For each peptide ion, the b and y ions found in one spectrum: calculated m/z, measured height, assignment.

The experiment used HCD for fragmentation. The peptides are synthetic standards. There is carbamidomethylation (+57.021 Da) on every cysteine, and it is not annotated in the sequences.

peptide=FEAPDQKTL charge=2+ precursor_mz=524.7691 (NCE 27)
132.102 [3] "y1"; 233.150 [6] "y2"; 277.118 [100] "b2"; 348.155 [26] "b3";
351.195 [22] "y6 2+"; 361.245 [6] "y3"; 386.714 [21] "y7 2+"; 451.235 [1] "y8 2+";
459.222 [2] "b8 2+"; 489.303 [9] "y4"; 604.330 [7] "y5"; 688.294 [2] "b6";
701.383 [68] "y6"; 772.420 [65] "y7"; 816.389 [2] "b7"; 901.463 [6] "y8";
917.436 [3] "b8"

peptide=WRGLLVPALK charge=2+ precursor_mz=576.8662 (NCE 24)
147.113 [50] "y1"; 260.197 [35] "y2"; 343.188 [9] "b2"; 363.227 [2] "b6 2+";
411.753 [18] "b7 2+"; 428.287 [95] "y4"; 447.271 [23] "b8 2+"; 503.813 [13] "b9 2+";
527.355 [5] "y5"; 626.377 [6] "b5"; 640.439 [2] "y6"; 725.446 [100] "b6";
810.545 [11] "y8"; 893.536 [66] "b8"; 1006.620 [77] "b9"

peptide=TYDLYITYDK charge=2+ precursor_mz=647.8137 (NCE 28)
147.113 [3] "y1"; 262.140 [7] "y2"; 265.118 [27] "b2"; 380.145 [46] "b3";
425.203 [12] "y3"; 493.229 [8] "b4"; 526.251 [28] "y4"; 597.290 [1] "y9 2+";
639.335 [24] "y5"; 656.293 [5] "b5"; 769.377 [2] "b6"; 802.398 [41] "y6";
915.482 [24] "y7"; 1030.509 [100] "y8"; 1193.573 [6] "y9"